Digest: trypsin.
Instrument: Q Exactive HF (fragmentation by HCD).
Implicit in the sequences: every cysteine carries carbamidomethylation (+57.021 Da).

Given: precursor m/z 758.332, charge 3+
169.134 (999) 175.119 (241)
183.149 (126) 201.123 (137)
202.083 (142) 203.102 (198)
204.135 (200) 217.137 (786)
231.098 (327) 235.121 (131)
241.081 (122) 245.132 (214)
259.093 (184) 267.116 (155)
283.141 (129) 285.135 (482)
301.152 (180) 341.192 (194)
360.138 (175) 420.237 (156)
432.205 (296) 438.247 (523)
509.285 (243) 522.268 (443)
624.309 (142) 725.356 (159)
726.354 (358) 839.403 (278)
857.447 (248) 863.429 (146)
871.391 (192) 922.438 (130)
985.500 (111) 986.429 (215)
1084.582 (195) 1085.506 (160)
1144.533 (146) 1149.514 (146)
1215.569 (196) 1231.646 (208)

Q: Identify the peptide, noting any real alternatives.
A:
  LMTEEEYDLYM[Oxidation]NTDAPHGK	99%

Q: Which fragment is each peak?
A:
- 204.135: y2
- 341.192: y3
- 438.247: y4
- 509.285: y5
- 624.309: y6
- 725.356: y7
- 839.403: y8
- 986.429: y9
- 1149.514: y10
- 245.132: b2
- 420.237: y4-H2O
- 922.438: y9-CH4SO
- 1085.506: y10-CH4SO
- 217.137: a2
- 360.138: TEE internal